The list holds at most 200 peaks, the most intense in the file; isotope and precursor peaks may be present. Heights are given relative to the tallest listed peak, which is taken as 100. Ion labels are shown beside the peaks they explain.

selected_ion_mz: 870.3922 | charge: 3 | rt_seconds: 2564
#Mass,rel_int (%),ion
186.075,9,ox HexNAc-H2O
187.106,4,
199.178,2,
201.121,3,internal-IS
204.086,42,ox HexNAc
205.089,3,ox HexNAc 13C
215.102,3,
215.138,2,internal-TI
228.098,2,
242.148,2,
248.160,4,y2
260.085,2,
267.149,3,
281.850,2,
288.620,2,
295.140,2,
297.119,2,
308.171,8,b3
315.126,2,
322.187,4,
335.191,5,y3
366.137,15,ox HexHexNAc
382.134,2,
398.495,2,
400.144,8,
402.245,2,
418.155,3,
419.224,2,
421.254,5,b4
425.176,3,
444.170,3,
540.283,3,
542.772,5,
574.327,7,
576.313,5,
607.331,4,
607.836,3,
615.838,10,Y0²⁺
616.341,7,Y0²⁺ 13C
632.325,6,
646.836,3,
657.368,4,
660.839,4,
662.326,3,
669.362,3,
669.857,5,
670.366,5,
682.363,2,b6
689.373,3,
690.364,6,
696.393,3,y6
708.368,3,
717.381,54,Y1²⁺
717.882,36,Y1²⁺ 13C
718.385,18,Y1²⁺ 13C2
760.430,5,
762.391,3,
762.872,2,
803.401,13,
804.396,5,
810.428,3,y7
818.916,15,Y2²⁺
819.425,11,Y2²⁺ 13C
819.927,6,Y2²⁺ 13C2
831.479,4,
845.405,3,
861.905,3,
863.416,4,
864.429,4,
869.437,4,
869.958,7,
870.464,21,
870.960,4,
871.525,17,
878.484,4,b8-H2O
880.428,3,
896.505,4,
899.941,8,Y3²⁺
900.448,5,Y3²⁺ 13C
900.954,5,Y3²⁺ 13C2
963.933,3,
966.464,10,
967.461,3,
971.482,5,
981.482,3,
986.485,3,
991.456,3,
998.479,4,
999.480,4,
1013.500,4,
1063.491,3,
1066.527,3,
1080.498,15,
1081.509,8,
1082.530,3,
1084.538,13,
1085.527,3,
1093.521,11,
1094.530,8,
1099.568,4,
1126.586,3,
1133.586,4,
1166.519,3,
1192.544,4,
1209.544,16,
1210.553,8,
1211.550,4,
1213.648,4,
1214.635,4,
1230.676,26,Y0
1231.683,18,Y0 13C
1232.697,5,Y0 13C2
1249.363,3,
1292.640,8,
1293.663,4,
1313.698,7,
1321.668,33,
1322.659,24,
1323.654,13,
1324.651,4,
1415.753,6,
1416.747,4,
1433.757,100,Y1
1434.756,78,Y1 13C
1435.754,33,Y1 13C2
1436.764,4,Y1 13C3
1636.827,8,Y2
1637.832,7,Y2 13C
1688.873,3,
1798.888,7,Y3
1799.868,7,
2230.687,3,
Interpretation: LGHIN(+1378.48)FTISTK [fairly confident]
Modifications: an N-glycan of composition HexNAc2Hex6 on N5 | Molecular formula: C108H177N17O56 | Calculated monoisotopic mass: 2608.1525 Da | Mass error: +0.9 ppm | Precursor neutral mass: 2608.155 Da

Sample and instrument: Organism(s): Homo sapiens. Sample conditions: material: saliva. Digestion enzyme: trypsin. Fragment spectra were generated by HCD and measured on Q Exactive.